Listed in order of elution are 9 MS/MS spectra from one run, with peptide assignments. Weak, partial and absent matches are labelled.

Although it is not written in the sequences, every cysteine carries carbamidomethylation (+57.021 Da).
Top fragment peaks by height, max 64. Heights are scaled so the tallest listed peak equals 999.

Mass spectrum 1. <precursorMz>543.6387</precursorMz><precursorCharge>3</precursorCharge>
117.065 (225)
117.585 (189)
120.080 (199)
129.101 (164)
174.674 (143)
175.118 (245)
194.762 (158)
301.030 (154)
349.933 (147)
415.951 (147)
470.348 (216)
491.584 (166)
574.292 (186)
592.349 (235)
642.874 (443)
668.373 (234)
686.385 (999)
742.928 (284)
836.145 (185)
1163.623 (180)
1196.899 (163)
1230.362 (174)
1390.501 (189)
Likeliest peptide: SGLSTVILQRPSSQR - 90%
Molecular formula: C68H121N23O23; Error: -3.9 ppm; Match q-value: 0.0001; Residues whose order the peaks leave open: S1-G2, V6-R10, P11-Q14
Assignments: 175.118 [y1]; 574.292 [y5]; 592.349 [y10^2]; 642.874 [y11^2]; 686.385 [y12^2]; 742.928 [y13^2]; 117.065 [a2]

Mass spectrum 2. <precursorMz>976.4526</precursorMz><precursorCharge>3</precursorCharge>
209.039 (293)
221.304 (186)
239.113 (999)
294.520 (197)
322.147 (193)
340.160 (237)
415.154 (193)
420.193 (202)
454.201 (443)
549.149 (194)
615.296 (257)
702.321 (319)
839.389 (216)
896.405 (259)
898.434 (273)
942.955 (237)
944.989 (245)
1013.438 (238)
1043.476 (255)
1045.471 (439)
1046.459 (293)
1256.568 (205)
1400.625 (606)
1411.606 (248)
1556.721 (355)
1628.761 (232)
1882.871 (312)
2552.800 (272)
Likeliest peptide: THTNPLSFM[+15.9949]PSAAGVGSAAAFGHSAEHMK - 90%
Molecular formula: C126H191N37O40S2; Error: -4.5 ppm; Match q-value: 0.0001; Residues whose order the peaks leave open: T1-H2, P5-F8, P10-A13, G14-V15, G16-S17, A25-K29
Assignments: 615.296 [y5]; 702.321 [y6]; 839.389 [y7]; 420.193 [y7^2]; 896.405 [y8]; 1043.476 [y9]; 1256.568 [y12]; 1400.625 [y14]; 1556.721 [y16]; 1882.871 [y20]; 239.113 [b2]; 340.160 [b3]; 454.201 [b4]; 898.434 [b8]; 1045.471 [b9]; 942.955 [b20^2]; 322.147 [b3-H2O]; 1411.606 [b14-NH3]

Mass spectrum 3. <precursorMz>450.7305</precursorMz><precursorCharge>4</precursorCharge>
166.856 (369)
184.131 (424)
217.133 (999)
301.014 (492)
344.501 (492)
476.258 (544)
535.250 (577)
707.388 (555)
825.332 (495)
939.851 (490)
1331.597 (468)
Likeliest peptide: DGKFSISNPFFGAEKR - 60% or another sequence or form - 40%
Assignments: 707.388 [y6]; 476.258 [y8^2]; 535.250 [b5]

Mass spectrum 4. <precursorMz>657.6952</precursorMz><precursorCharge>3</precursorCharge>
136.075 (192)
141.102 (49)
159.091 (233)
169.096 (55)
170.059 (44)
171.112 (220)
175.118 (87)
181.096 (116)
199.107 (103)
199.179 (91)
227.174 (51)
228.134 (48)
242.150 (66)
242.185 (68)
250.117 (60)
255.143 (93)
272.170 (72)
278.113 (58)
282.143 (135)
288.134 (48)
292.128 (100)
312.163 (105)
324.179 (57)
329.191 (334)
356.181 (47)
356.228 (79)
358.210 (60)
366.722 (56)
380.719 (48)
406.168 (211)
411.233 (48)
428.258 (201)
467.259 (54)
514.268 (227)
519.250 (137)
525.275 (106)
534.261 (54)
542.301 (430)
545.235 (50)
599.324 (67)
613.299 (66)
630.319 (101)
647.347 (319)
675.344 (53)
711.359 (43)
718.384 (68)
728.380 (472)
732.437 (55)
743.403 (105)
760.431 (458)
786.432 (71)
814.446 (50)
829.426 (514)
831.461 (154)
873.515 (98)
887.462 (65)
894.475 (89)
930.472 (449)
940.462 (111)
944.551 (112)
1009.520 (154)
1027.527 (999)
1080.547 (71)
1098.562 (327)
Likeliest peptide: IKNYQIIAPTTWNVGPR - 99%
Molecular formula: C91H143N25O24; Error: -5.1 ppm; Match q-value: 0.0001; Residues whose order the peaks leave open: I1-K2, Y4-Q5
Assignments: 175.118 [y1]; 272.170 [y2]; 329.191 [y3]; 428.258 [y4]; 542.301 [y5]; 728.380 [y6]; 829.426 [y7]; 930.472 [y8]; 1027.527 [y9]; 514.268 [y9^2]; 1098.562 [y10]; 242.185 [b2]; 356.228 [b3]; 647.347 [b5]; 324.179 [b5^2]; 760.431 [b6]; 380.719 [b6^2]; 873.515 [b7]; 944.551 [b8]; 255.143 [y2-NH3]; 312.163 [y3-NH3]; 411.233 [y4-NH3]; 525.275 [y5-NH3]; 711.359 [y6-NH3]; 356.181 [y6-NH3^2]; 1009.520 [y9-H2O]; 1080.547 [y10-H2O]; 718.384 [y13-NH3^2]; 630.319 [b5-NH3]; 743.403 [b6-NH3]; 732.437 [a6]; 141.102 [internal-AP-CO]; 169.096 [internal-AP]; 171.112 [internal-PT-CO]; 181.096 [internal-PT-H2O]; 199.107 [internal-PT]; 199.179 [internal-II-CO]; 227.174 [internal-II]; 242.150 [internal-QI]; 250.117 [internal-NY-CO]; 278.113 [internal-NY]; 288.134 [internal-TW]; 292.128 [internal-YQ]; 406.168 [internal-NYQ]; 519.250 [internal-NYQI]; 534.261 [internal-KNYQ]; 136.075 [Imm-Y]; 159.091 [Imm-W]

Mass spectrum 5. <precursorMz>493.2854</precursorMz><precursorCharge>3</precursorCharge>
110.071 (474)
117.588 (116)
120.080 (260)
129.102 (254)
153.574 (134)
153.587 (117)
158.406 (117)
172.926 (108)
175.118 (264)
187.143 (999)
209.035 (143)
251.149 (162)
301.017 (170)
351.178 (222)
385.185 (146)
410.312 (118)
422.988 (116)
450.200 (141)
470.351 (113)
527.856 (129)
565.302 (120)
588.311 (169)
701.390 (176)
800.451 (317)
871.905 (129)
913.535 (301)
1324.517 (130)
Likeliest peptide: TLNVHIVLANLDR - 90%
Molecular formula: C65H112N20O19; Error: -4.7 ppm; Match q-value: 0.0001; Residues whose order the peaks leave open: T1-H5, A9-D12
Assignments: 175.118 [y1]; 588.311 [y5]; 701.390 [y6]; 800.451 [y7]; 913.535 [y8]; 565.302 [b5]; 187.143 [a2]; 251.149 [internal-HI]; 110.071 [Imm-H]

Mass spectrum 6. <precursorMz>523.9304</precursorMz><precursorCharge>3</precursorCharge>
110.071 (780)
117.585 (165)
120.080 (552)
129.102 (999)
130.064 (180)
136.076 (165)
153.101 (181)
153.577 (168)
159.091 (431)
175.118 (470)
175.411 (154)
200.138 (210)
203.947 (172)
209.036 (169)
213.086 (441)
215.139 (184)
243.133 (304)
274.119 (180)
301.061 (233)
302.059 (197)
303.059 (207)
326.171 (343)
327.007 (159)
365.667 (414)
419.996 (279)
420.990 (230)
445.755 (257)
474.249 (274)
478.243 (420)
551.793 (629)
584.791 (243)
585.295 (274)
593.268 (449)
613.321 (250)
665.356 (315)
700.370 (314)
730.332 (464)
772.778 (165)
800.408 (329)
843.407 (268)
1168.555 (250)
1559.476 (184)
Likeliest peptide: KSWPDLLHDAMTR - 99%
Molecular formula: C69H108N20O20S; Error: -4.8 ppm; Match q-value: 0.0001; Residues whose order the peaks leave open: K1-W3, P4-L6, A10-T12
Assignments: 175.118 [y1]; 478.243 [y4]; 593.268 [y5]; 730.332 [y6]; 365.667 [y6^2]; 843.407 [y7]; 1168.555 [y10]; 584.791 [y10^2]; 326.171 [internal-PDL]; 110.071 [Imm-H]; 159.091 [Imm-W]; 585.295 [y10^2 13C]

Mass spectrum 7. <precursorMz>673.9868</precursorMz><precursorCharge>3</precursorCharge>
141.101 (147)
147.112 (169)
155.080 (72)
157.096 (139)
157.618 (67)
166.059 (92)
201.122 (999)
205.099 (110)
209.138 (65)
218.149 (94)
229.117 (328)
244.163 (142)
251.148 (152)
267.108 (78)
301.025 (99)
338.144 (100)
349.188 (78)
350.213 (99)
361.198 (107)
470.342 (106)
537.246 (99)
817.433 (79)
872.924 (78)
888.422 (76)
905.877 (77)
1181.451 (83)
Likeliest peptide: DIATMAHELGHAVHGMMAK - 90%
Molecular formula: C85H138N26O25S3; Error: -5.1 ppm; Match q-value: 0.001; Residues whose order the peaks leave open: D1-I2, A3-H14, G15-M16
Assignments: 147.112 [y1]; 218.149 [y2]; 349.188 [y3]; 537.246 [y5]; 229.117 [b2]; 201.122 [a2]; 267.108 [internal-HE]; 338.144 [internal-AHE]

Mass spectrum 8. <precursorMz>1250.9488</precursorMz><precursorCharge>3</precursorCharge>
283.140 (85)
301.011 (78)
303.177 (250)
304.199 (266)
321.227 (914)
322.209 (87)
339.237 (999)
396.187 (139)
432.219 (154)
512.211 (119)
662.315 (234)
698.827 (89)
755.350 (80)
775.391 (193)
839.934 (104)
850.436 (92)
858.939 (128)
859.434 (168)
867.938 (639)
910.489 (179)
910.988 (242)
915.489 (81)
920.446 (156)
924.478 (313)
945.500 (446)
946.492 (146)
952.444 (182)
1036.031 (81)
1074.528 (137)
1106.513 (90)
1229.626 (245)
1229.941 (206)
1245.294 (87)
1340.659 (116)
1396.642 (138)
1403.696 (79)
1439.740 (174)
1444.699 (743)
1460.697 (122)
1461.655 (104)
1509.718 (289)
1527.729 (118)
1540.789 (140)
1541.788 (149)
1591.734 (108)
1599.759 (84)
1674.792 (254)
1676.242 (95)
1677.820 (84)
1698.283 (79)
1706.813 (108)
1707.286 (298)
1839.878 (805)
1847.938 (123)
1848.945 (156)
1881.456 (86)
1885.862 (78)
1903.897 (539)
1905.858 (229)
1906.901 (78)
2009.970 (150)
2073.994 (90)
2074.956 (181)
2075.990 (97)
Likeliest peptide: KPIPGQNDLFETVTHGLPGSAM[+15.9949]PSWEGILTEEQR - 90%
Molecular formula: C165H256N44O54S; Error: -3.0 ppm; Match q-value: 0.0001; Residues whose order the peaks leave open: K1-I3, P4-D8, L9-T12, P18-A21, P23-W25, G27-I28, T30-E31, Q33-R34
Assignments: 303.177 [y2]; 432.219 [y3]; 662.315 [y5]; 775.391 [y6]; 945.500 [y8]; 1074.528 [y9]; 1444.699 [y12]; 1591.734 [y13]; 1903.897 [y17]; 952.444 [y17^2]; 2073.994 [y19]; 1706.813 [y31^2]; 339.237 [b3]; 850.436 [b8]; 1340.659 [b12]; 1439.740 [b13]; 1540.789 [b14]; 867.938 [b16^2]; 1847.938 [b17]; 924.478 [b17^2]; 1403.696 [b26^2]; 1527.729 [y13-CH4SO]; 1839.878 [y17-CH4SO]; 1885.862 [y17-H2O]; 920.446 [y17-CH4SO^2]; 1674.792 [y31-CH4SO^2]; 1698.283 [y31-NH3^2]; 321.227 [b3-H2O]; 322.209 [b3-NH3]; 946.492 [b9-NH3]; 858.939 [b16-H2O^2]; 859.434 [b16-NH3^2]; 915.489 [b17-H2O^2]; 1036.031 [b20-H2O^2]; 1245.294 [parent-NH3^3]; 283.140 [internal-PGQ]; 512.211 [internal-PGQND]; 1541.788 [b14 13C]; 1848.945 [b17 13C]

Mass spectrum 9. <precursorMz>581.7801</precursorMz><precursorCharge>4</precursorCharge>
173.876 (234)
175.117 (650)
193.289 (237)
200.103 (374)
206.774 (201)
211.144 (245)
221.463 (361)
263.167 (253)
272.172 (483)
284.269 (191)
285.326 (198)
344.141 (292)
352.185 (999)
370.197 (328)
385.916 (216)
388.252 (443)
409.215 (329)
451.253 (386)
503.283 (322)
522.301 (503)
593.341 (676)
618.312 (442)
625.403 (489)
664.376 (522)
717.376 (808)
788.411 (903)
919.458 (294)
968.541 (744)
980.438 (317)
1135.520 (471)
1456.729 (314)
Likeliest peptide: MDTFIHYAVGAAQMAVDDAGLK - 90%
Molecular formula: C102H158N26O32S2; Error: -2.7 ppm; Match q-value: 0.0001; Residues whose order the peaks leave open: M1-G10, A11-Q13, A19-K22
Assignments: 388.252 [y4]; 503.283 [y5]; 618.312 [y6]; 717.376 [y7]; 788.411 [y8]; 919.458 [y9]; 1135.520 [b10]; 200.103 [internal-GAA]
Apparently also in the isolation window: KGVVQILDDLAALAYR/3 at m/z 582.33, with 175.117 [y1]; 409.215 [y3]; 522.301 [y4]; 593.341 [y5]; 625.403 [b6]; 664.376 [y6]; 968.541 [b9]

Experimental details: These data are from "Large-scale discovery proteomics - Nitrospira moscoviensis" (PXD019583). This sample is of Nitrospira moscoviensis origin. Experimental condition: run type: fraction series; strain: M-1; genome: NZ_CP011801.1; material: cells; medium: NOB mineral salts medium with nitrite; setting: membrane bioreactor, steady state; extract: soluble protein fraction, high pH reversed-phase fractionated; fraction: high pH fraction 7. The protease used was trypsin. Spectra were acquired on Q Exactive.